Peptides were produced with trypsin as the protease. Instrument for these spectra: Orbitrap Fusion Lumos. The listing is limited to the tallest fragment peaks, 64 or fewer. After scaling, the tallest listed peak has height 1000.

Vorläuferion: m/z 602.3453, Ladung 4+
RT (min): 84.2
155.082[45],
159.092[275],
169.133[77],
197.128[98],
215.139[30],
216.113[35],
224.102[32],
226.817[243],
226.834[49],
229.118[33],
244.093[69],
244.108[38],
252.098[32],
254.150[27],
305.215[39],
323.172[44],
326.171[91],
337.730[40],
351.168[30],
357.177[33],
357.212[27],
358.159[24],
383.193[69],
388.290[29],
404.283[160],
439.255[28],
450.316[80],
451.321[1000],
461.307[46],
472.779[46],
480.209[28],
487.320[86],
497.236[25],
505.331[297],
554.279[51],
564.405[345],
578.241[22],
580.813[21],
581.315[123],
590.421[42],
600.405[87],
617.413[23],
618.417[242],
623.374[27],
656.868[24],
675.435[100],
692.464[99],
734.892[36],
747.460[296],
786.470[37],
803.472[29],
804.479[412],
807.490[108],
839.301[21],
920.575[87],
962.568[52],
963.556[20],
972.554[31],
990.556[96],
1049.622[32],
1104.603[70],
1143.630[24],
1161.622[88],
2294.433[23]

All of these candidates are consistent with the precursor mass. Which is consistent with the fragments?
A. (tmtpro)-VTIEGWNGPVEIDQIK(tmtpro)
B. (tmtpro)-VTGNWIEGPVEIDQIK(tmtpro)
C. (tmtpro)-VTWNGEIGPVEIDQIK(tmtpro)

A, sequence (tmtpro)-VTIEGWNGPVEIDQIK(tmtpro). For the b and y ions, the match counts are 15 for A, 11 for B and 11 for C.

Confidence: 0.99
Labelled peaks: int(GP) 155.082; Imm-W 159.092; int(PV-CO) 169.133; int(PV) 197.128; int(TI) 215.139; int(GW-CO) 216.113; int(VE) 229.118; int(DQ) 244.093; int(GW) 244.108; int(GPV) 254.150; whole tag 305.215; int(PVE) 326.171; int(IDQ) 357.177; int(EID) 358.159; int(GPVE) 383.193; b1 404.283; int(PVEI) 439.255; y1 451.321; b2-H2O 487.320; b2 505.331; int(PVEID) 554.279; y2 564.405; a3 590.421; b3-H2O 600.405; b3 618.417; y8++ 623.374; y3-NH3 675.435; y3 692.464; b4 747.460; b5-H2O 786.470; b5 804.479; y4 807.490; y5 920.575; a6 962.568; b6-H2O 972.554; b6 990.556; y6 1049.622; b7 1104.603; b8 1161.622